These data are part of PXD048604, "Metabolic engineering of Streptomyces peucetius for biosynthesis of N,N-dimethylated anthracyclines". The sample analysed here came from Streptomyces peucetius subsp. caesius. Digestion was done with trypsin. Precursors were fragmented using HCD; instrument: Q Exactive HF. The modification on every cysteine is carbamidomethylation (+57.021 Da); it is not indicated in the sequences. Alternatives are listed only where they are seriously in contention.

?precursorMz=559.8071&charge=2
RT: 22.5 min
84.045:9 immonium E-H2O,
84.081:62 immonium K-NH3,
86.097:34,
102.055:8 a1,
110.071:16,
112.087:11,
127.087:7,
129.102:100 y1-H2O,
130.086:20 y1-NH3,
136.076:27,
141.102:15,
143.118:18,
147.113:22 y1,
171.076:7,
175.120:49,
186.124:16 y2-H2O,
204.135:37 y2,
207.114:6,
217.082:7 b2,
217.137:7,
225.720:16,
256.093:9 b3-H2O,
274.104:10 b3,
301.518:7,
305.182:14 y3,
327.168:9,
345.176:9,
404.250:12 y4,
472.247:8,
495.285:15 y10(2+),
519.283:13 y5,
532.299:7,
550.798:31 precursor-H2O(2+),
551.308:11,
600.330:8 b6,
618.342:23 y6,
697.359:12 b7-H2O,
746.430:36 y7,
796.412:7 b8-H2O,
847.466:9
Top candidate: ESGVKVDVTGK
P(correct): 99%
Elemental formula: C47H83N13O18; Mass error: +1.6 ppm; Taxon: Streptomyces peucetius; Cleavage: one end was not made by the enzyme